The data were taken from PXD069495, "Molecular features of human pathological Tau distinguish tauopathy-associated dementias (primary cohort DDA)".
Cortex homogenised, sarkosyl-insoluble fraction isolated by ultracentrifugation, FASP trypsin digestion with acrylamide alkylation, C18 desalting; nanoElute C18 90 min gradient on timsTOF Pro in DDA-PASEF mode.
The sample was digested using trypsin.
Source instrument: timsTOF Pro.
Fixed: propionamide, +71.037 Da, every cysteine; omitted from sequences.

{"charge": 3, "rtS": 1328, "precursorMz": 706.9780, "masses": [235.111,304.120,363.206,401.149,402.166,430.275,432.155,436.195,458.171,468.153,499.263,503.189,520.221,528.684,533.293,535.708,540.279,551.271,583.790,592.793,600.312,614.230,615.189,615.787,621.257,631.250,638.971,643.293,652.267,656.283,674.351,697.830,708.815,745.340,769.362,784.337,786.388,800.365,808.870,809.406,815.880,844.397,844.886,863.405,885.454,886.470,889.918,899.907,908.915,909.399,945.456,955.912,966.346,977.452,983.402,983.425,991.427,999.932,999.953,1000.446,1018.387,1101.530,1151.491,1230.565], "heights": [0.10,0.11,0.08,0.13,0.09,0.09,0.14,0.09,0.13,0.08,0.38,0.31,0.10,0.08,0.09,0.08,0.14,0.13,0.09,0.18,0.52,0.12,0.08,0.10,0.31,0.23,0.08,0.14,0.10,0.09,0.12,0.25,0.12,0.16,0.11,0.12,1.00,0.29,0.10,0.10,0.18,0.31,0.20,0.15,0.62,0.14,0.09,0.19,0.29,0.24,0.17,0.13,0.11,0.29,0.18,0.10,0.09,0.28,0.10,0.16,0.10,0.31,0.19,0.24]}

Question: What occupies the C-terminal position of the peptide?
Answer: Lysine (K).

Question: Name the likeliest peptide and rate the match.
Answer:
1. CQEAQNGSESEVWTHQSK	99%

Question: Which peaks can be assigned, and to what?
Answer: 432.155 -> b3, 499.263 -> y4, 503.189 -> b4, 551.271 -> y9^2, 600.312 -> y5, 614.230 -> b5-17, 615.787 -> y10^2, 631.250 -> b5, 769.362 -> y6-17, 786.388 -> y6, 800.365 -> y14-17^2, 808.870 -> y14^2, 844.397 -> y15^2, 885.454 -> y7, 899.907 -> y16-18^2, 908.915 -> y16^2, 1018.387 -> b9, 1101.530 -> y9, 1230.565 -> y10

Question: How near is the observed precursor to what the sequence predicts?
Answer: The calculated m/z is 706.9764, so the error is +2.3 ppm.

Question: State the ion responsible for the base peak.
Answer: The peak at m/z 786.388 belongs to y6, i.e. the last 6 residues (WTHQSK), charge 1+.

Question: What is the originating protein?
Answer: Protein SGT1 homolog (SUGT1, Q9Y2Z0), residues 154 to 171.